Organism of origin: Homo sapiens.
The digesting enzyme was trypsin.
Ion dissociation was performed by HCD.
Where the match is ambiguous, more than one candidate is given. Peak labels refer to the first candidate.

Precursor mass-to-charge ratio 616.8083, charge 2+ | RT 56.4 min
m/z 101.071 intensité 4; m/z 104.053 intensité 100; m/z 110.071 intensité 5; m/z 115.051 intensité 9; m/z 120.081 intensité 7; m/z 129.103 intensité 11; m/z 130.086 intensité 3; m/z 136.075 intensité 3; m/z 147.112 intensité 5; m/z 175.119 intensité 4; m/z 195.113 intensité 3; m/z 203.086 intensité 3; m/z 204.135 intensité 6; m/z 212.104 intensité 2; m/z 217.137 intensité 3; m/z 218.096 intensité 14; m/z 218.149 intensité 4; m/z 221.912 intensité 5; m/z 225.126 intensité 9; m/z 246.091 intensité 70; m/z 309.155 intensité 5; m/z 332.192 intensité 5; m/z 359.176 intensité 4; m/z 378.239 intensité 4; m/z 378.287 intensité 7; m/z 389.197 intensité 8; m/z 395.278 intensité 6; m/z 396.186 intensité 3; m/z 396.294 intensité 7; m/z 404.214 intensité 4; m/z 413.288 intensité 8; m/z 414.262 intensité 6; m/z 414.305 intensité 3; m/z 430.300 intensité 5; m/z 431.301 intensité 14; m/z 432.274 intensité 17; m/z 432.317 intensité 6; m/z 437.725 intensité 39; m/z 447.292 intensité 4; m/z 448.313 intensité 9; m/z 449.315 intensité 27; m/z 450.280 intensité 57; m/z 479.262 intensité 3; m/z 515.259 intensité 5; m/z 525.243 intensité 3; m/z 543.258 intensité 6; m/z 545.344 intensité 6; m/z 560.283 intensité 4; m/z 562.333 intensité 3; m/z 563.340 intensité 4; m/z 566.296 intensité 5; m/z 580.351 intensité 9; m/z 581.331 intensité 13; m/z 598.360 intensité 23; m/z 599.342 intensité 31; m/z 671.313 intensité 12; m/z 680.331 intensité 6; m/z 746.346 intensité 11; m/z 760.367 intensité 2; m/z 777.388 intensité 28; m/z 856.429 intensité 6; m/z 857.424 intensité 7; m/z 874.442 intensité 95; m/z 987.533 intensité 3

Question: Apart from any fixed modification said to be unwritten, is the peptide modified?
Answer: Yes. What should be reported: carbamylation on the N-terminus.

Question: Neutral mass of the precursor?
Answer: 1231.602 Da, which is the difference m/z − 1.00728 multiplied by 2.

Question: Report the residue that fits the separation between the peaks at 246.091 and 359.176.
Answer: Subtraction gives 113.085, which matches the residue mass of leucine or isoleucine (L/I) (113.084).

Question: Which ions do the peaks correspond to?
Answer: imm(Q) at 101.071, imm(M) at 104.053, b1 at 115.051, imm(F) at 120.081, y1-H2O at 129.103, y1-NH3 at 130.086, y1 at 147.112, int. PP at 195.113, y2 at 204.135, int. PN at 212.104, a2 at 218.096, b2 at 246.091, int. PPN at 309.155, y3 at 332.192, b3 at 359.176, y7^2 at 389.197, int. PPNS at 396.186, y8^2 at 437.725, y4 at 479.262, int. PPNSF at 543.258, y5 at 566.296, int. PPNSFQ at 671.313, y6 at 680.331, y7-NH3 at 760.367, y7 at 777.388, y8-H2O at 856.429, y8-NH3 at 857.424, y8 at 874.442, y9 at 987.533

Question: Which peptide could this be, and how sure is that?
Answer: (+43.01)-AMLPPNSFQGK
ID confidence: confident, 99%

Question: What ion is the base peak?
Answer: That peak, m/z 104.053, is imm(M): the immonium ion of methionine.

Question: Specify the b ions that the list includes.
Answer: b1, b2 and b3.